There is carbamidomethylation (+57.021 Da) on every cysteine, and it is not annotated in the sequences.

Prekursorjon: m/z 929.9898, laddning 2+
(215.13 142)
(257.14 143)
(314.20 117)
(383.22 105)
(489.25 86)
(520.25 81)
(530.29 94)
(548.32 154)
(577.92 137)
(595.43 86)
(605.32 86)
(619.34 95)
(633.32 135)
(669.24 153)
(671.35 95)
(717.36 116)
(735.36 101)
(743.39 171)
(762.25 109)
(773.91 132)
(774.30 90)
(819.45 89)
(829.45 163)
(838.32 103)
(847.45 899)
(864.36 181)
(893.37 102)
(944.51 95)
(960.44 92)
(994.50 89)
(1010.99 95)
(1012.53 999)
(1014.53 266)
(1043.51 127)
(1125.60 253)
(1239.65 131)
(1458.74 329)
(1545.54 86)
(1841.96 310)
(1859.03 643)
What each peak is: [(743.39, "y7"), (1012.53, "y10 +PTA"), (1125.60, "y11 +L"), (1458.74, "y14 +FAD"), (314.20, "b3 +TIV"), (619.34, "b6 +SFA"), (847.45, "b8 +DL"), (944.51, "b9 +P"), (994.50, "y10-18"), (383.22, "b4-18"), (530.29, "b5-18"), (829.45, "b8-18")]
Proposed sequence: TIVSFADLPTAPEPSSVK
Confidence in the match: 90%
PTMs: none
Molecular formula: C84H135N19O28
Matched intensity: 46%
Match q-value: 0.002
Taxon: Periconia digitata
Measured neutral mass: 1857.965 Da

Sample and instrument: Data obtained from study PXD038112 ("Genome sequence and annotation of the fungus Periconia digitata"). Material from Periconia digitata was analysed. Cleaved with trypsin. The instrument in this experiment was timsTOF Pro.